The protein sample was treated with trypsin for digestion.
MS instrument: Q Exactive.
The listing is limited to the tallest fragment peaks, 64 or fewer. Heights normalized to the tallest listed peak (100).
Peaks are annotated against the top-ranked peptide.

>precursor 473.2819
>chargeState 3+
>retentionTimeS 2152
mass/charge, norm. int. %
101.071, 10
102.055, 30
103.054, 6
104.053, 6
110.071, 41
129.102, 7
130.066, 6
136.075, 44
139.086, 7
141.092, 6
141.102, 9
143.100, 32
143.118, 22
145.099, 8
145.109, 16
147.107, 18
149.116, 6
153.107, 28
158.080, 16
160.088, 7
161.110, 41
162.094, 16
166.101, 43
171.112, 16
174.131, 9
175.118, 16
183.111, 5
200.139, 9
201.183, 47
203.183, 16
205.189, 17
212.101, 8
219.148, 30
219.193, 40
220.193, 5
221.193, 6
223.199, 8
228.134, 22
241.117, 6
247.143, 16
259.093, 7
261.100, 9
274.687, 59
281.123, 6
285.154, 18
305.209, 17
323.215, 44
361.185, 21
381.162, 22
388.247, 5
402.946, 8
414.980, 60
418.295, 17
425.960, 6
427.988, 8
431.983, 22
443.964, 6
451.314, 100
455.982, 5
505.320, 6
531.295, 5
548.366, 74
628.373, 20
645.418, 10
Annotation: 451.31 is y1+, 548.37 is y2+, 274.69 is y2++, 645.42 is y3+, 323.22 is y3++, 247.14 is b2+, 361.19 is b3+, 531.30 is b5+, 219.15 is a2+, 285.15 is internal NLG, 102.06 is immonium E, 305.21 is whole tag
Proposed sequence: FVNLGIEPPK[+304.2054] (0.98)
Modifications: an iTRAQ 8-plex tag on K10
Error: -3.2 ppm
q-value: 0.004
Residues the ladder does not order: F1-V2, L4-G5, I6-E7